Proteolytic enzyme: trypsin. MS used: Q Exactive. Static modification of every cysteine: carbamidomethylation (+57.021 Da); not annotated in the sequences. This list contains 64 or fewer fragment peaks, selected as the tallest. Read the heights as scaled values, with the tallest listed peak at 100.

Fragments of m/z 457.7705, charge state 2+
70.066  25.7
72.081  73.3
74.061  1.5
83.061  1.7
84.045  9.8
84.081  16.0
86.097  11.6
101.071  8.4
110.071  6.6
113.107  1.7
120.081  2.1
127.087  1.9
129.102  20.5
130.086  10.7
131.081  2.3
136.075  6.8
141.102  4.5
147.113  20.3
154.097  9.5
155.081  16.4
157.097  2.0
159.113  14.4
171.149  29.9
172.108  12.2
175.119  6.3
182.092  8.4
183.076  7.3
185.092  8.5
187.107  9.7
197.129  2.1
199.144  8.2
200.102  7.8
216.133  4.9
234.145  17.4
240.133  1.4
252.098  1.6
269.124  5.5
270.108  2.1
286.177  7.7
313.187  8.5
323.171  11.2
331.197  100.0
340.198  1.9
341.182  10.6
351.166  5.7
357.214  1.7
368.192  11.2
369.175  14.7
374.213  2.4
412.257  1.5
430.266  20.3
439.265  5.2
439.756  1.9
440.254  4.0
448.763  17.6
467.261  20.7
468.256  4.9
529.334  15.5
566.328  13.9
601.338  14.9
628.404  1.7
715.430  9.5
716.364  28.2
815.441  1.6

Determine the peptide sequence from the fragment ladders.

Taking the precursor at m/z 457.7705 with its charge of 2+, we get a neutral mass of 913.526 Da.

Here is the y series, read from the C-terminus and starting from water plus a proton (19.018):
y1 147.113: +128.095 = K
y2 234.145: +87.032 = S
y3 331.197: +97.052 = P
y4 430.266: +99.069 = V
y5 529.334: +99.068 = V
y6 628.404: +99.070 = V
y7 715.430: +87.026 = S
Last y ion to MH+: 199.10 = maybe A + Q; order not shown

The steps fix {199.10}SVVVPSK, where a mass stands for residues that they leave open.

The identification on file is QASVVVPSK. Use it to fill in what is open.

199.10 Da is QA, whose residues add up to 199.096.
Total: 913.523 Da calculated, 913.526 Da from the precursor.

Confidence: 99%
Interpreted peaks: imm(P) = 70.066; imm(V) = 72.081; imm(Q-NH3) = 84.045; imm(K-NH3) = 84.081; a1 = 101.071; y1-H2O = 129.102; y1-NH3 = 130.086; y1 = 147.113; internal PS-CO = 157.097; internal SV-CO = 159.113; internal VV-CO = 171.149; a2 = 172.108; b2-H2O = 182.092; b2-NH3 = 183.076; internal PS = 185.092; internal SV = 187.107; internal VP = 197.129; internal VV = 199.144; b2 = 200.102; y2-H2O = 216.133; y2 = 234.145; b3-H2O = 269.124; b3-NH3 = 270.108; internal SVV = 286.177; y3-H2O = 313.187; y3 = 331.197; internal ASVV = 357.214; b4-H2O = 368.192; b4-NH3 = 369.175; y4-H2O = 412.257; y4 = 430.266; p-H2O 2+ = 448.763; b5-H2O = 467.261; y5 = 529.334; b6-H2O = 566.328; y6 = 628.404; y7 = 715.430